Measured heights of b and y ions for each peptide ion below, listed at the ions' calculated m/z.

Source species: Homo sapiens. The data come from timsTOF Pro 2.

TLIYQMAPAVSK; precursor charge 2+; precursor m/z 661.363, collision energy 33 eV
215.139  100 [b2]
328.223  68 [b3]
404.250  32 [y4]
491.286  81 [b4]
501.303  98 [y5]
572.340  90 [y6]
619.345  46 [b5]
703.381  77 [y7]
821.423  11 [b7]
831.439  54 [y8]
994.503  52 [y9]
1107.587  24 [y10]

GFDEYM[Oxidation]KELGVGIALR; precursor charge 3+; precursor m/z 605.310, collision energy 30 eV
205.097  14 [b2]
314.711  30 [y6 2+]
320.124  25 [b3]
359.240  17 [y3]
444.184  16 [b7 2+]
449.167  17 [b4]
472.324  32 [y4]
508.705  12 [b8 2+]
528.332  23 [y10 2+]
529.346  100 [y5]
565.247  16 [b9 2+]
593.758  19 [b10 2+]
601.850  19 [y11 2+]
612.230  14 [b5]
628.414  22 [y6]
671.803  13 [b12 2+]
683.382  15 [y12 2+]
685.436  77 [y7]
747.903  10 [y13 2+]
759.265  9 [b6]
798.520  13 [y8]
805.416  41 [y14 2+]
887.360  22 [b7]
927.562  7 [y9]
1016.403  20 [b8]
1055.657  5 [y10]
1129.487  8 [b9]
1186.509  18 [b10]

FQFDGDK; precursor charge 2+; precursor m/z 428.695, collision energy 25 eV
262.140  6 [y2]
276.134  22 [b2]
319.161  19 [y3]
423.203  2 [b3]
434.188  20 [y4]
581.257  100 [y5]
709.315  29 [y6]
710.278  6 [b6]

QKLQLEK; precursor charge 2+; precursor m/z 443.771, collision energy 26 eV
276.155  24 [y2]
370.245  25 [b3]
389.239  69 [y3]
498.303  22 [b4]
517.298  47 [y4]
630.382  100 [y5]
740.430  12 [b6]
758.477  10 [y6]

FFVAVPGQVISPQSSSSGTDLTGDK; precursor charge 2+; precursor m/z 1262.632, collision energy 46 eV
394.213  87 [b3]
420.209  93 [y4]
465.250  96 [b4]
564.318  81 [b5]
806.389  57 [y8]
846.451  77 [b8]
945.519  68 [b9]
1058.603  35 [b10]
1145.635  33 [b11]
1379.629  67 [y14]
1466.661  100 [y15]

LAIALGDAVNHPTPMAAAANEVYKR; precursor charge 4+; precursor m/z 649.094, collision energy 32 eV
283.176  93 [y4 2+]
298.213  65 [b3]
347.698  41 [y5 2+]
369.250  86 [b4]
404.719  56 [y6 2+]
440.238  35 [y7 2+]
466.277  23 [y3]
475.756  64 [y8 2+]
482.334  54 [b5]
511.275  100 [y9 2+]
539.355  44 [b6]
546.793  42 [y10 2+]
565.346  52 [y4]
612.314  25 [y11 2+]
654.382  34 [b7]
660.840  83 [y12 2+]
694.388  62 [y5]
711.364  38 [y13 2+]
725.419  43 [b8]
751.395  18 [b15 2+]
759.890  55 [y14 2+]
808.431  64 [y6]
822.432  44 [b17 2+]
828.420  35 [y15 2+]
879.468  69 [y7]
885.441  19 [y16 2+]
893.469  15 [b19 2+]
934.975  25 [y17 2+]
938.531  30 [b10]
950.491  44 [b20 2+]
950.505  50 [y8]
970.494  58 [y18 2+]
1021.543  24 [y9]
1028.007  32 [y19 2+]
1056.518  59 [y20 2+]
1092.580  32 [y10]
1113.060  55 [y21 2+]
1148.579  39 [y22 2+]
1223.620  43 [y11]
1273.690  15 [b13]
1320.673  8 [y12]
1518.773  10 [y14]

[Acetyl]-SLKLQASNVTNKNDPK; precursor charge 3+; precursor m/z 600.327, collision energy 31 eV
244.166  36 [y2]
342.208  38 [b6 2+]
458.248  35 [y8 2+]
484.313  27 [b4]
492.280  19 [b9 2+]
594.304  59 [y11 2+]
601.330  37 [y5]
612.372  31 [b5]
658.334  55 [y12 2+]
683.409  35 [b6]
714.876  79 [y13 2+]
715.373  13 [y6]
778.407  100 [b14 2+]
778.923  66 [y14 2+]
816.421  65 [y7]
835.465  34 [y15 2+]
884.484  27 [b8]
915.489  34 [y8]
983.552  6 [b9]
1029.532  29 [y9]
1084.600  18 [b10]
1116.564  49 [y10]